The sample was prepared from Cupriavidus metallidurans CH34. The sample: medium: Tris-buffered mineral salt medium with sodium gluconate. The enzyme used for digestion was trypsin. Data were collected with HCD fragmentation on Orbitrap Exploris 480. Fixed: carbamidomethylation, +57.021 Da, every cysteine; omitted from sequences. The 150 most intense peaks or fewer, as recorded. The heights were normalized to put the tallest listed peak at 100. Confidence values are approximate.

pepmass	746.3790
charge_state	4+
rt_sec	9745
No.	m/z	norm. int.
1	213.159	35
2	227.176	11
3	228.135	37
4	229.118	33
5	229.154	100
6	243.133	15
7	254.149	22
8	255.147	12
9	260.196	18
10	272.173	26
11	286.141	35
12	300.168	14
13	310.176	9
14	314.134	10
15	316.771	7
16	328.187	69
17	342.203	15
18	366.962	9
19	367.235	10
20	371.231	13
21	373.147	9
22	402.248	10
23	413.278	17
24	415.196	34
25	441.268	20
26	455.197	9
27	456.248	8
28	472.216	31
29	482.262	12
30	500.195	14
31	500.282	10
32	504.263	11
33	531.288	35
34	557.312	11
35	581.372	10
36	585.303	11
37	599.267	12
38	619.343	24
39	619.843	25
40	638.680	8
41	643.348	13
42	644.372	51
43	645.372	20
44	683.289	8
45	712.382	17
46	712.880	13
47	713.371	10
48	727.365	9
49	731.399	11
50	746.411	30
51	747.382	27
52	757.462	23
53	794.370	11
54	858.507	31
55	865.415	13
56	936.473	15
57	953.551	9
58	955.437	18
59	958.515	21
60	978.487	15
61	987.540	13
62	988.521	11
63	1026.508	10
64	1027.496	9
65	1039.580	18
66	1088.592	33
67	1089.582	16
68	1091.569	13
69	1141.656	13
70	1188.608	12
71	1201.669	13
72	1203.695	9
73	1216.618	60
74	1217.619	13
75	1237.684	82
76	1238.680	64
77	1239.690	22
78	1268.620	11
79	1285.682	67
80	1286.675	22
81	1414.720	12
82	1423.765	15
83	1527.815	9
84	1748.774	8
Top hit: NIIDPDTGEVIANANDELTETLLENLR - highly likely, 90%
Modifications: none; Molecular formula: C126H208N34O49; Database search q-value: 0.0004; Taxon: Cupriavidus metallidurans
Fragment matches:
402.248  y3
531.288  y4
644.372  y5
757.462  y6
858.507  y7
987.540  y8
1088.592  y9
1201.669  y10
228.135  b2
456.248  b4
955.437  b9
645.372  y5 iso1
Probable second peptide in the scan: DIWLGDIWPTSEEIHALLK [z=3] - b2 229.118, y2 260.196, b3 415.196, b5 585.303, y9 1039.580, y11 1237.684, y12 1423.765